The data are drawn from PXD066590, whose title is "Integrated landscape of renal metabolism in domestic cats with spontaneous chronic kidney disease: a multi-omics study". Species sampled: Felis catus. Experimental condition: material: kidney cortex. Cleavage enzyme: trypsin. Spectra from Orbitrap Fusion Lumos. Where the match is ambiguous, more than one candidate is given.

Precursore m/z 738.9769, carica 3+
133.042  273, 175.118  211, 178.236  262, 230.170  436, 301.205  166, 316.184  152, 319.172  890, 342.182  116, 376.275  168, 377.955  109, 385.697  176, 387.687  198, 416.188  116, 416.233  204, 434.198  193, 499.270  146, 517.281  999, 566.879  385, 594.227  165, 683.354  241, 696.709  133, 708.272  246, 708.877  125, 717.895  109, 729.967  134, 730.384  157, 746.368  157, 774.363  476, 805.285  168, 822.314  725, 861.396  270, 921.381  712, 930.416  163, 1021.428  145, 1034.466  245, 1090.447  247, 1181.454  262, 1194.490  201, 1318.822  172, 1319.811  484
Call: [TMT6plex]-GETPC[Carbamidomethyl]SC[Carbamidomethyl]C[Carbamidomethyl]IVNNC[Carbamidomethyl]N[Deamidated]GSR
Est. probability: 0.99
Next best: none found
Formula: C81[13C]4H140N27[15N]O33S4
Precursor error: -1.6 ppm
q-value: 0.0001
Protein match: Carbohydrate kinase PfkB domain-containing protein (KHK, A0ABI7XFM4)
Protein positions: 137-153
Species: Felis catus
Precursor neutral mass: 2213.909 Da
Stretches of unproven order: G1-E2, P4-C5, G15-S16
Peak labels:
133.042 C(cam) immonium
175.118 y1
230.170 tag ion
319.172 y3
416.188 y4-H2O
416.233 b2
434.198 y4
499.270 b3-H2O
517.281 b3
594.227 y5
708.272 y6
746.368 a5
774.363 b5
805.285 y7-NH3
822.314 y7
861.396 b6
921.381 y8
1021.428 b7
1034.466 y9
1181.454 b8
1194.490 y10